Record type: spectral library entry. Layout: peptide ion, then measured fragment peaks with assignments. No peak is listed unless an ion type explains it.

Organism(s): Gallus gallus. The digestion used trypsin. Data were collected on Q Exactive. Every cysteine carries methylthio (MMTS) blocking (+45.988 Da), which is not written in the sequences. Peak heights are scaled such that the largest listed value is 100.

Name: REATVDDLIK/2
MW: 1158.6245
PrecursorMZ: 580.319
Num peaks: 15
102.055 5 immonium E
130.085 30 y1-NH3
147.112 54 y1
373.281 5 y3
394.184 3 b7^2
458.235 5 b4
557.305 6 b5
571.312 15 precursor-H2O^2
672.333 18 b6
770.333 7 b7-NH3
787.358 100 b7
872.443 5 a8
900.441 53 b8
985.529 16 y9-H2O
1013.527 15 b9
Conf.: firm, 99%

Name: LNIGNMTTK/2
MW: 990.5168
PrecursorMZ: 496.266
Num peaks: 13
104.053 27 immonium M
147.112 46 y1
228.134 100 b2
248.160 28 y2
349.208 29 y3
399.201 4 int NIGN
480.248 23 y4
594.287 14 y5
651.313 89 y6
746.393 13 y7-H2O
764.397 62 y7
861.413 21 y8-NH3
878.438 39 y8
Conf.: firm, 99%

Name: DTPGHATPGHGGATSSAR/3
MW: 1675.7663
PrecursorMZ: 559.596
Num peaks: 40
110.072 71 immonium H
112.089 1 immonium R-NH3
175.119 9 y1
189.087 24 a2
195.089 8 int GH
209.105 4 int HA
217.083 9 b2
266.125 4 int GHA
292.140 11 int PGH
310.154 2 int HAT
349.164 2 int PGHG
367.170 4 int GHAT
420.221 4 y4
422.209 23 y9^2
450.716 4 y10^2
455.221 16 y15^3
464.226 9 int PGHAT
487.571 100 y16^3
499.244 35 y11^2
521.266 15 y5
549.769 17 y12^2
553.593 27 precursor-H2O^3
576.282 15 y13-H2O^2
585.288 11 y13^2
592.307 6 y6
644.816 3 y14-H2O^2
649.327 21 y7
653.816 11 y14^2
662.300 3 b7-H2O
680.303 5 b7
682.325 15 y15^2
706.348 64 y8
721.851 8 y16-H2O^2
730.853 29 y16^2
816.369 4 b9-H2O
834.379 5 b9
900.432 5 y10
997.482 28 y11
1098.536 7 y12
1169.582 3 y13
Conf.: firm, 99%

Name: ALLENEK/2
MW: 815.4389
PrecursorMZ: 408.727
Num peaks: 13
147.111 23 y1
157.133 100 a2
185.128 28 b2
258.145 11 y2-H2O
276.155 9 y2
357.176 8 int LEN
373.168 9 y3-NH3
390.198 26 y3
486.218 4 int LENE
501.231 12 y4-H2O
519.242 23 y4
632.325 58 y5
745.412 4 y6
Conf.: firm, 99%